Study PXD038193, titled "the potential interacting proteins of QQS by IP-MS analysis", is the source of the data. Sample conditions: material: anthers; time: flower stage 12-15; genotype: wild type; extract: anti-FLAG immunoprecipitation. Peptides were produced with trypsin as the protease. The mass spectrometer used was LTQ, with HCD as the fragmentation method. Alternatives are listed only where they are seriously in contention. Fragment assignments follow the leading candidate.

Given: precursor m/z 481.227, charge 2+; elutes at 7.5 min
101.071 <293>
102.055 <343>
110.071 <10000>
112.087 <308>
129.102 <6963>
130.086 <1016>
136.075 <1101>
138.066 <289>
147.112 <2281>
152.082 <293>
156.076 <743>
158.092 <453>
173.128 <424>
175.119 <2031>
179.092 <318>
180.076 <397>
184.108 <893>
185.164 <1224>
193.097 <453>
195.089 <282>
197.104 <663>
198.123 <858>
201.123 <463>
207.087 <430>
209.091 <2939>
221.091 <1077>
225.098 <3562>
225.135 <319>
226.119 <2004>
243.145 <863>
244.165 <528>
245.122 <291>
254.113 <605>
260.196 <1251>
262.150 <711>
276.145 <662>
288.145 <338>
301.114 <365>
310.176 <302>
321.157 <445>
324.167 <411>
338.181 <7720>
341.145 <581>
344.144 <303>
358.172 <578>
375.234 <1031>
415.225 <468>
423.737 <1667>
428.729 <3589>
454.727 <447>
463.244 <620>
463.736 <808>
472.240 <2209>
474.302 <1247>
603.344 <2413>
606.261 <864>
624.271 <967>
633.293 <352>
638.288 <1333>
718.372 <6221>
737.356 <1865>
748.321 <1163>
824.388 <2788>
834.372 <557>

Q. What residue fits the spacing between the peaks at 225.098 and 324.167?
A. Taking the difference yields 99.069, in agreement with valine (V), residue mass 99.068.

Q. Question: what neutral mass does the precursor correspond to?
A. A neutral mass of 960.439 Da follows from (m/z − 1.00728) × 2.

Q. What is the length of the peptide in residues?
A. Length: 9 residues.

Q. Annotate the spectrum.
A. 175.119: y1 +R, 338.181: y2 +Y, 638.288: y6, 737.356: y7 +V, 824.388: y8 +S, 225.098: b2 +HS, 324.167: b3 +V, 624.271: b7, 158.092: y1-NH3, 321.157: y2-NH3, 254.113: y4-NH3^2, 207.087: b2-H2O, 606.261: b7-H2O, 197.104: a2, 301.114: int. GGAD, 110.071: imm(H), 112.087: imm(R-NH3), 136.075: imm(Y)

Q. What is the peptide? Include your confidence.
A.
* HSVGGADYR (99%)

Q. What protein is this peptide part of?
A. L-arabinokinase (ARA1, O23461), residues 788 to 796 (shared; other genes: 3).

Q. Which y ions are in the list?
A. y1, y2, y6, y7 and y8.

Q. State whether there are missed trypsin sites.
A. There are none.

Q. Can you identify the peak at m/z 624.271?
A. The peak at m/z 624.271 belongs to b7, i.e. the first 7 residues (HSVGGAD), charge 1+.